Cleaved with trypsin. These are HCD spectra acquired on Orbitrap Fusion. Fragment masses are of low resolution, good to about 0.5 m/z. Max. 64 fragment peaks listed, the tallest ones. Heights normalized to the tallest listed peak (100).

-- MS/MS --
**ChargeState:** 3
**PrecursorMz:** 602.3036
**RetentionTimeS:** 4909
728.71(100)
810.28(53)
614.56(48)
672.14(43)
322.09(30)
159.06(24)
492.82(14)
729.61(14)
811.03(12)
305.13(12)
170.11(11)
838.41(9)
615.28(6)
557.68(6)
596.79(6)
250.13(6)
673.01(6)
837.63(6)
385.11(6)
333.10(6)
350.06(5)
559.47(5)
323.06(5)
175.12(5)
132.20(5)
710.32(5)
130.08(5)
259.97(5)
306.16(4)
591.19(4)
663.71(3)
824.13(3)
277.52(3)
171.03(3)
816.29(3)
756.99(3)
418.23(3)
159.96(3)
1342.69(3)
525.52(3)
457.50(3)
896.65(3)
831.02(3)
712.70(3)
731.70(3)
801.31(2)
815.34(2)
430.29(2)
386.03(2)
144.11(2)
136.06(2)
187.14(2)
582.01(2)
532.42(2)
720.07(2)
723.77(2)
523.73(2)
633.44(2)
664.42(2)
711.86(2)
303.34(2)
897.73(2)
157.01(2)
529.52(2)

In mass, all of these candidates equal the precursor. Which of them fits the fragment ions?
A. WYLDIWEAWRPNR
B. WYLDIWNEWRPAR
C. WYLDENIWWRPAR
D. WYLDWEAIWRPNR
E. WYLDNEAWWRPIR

E

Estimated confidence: 0.99
Fragment ions:
mz,ion
136.06,imm. Y
157.01,y1-H2O
159.06,imm. W
175.12,y1
305.13,y6+++
322.09,a2
350.06,b2
385.11,y3
492.82,y7++
614.56,y9++
672.14,y10++
710.32,y5-NH3
728.71,y11++
810.28,y12++
1342.69,y10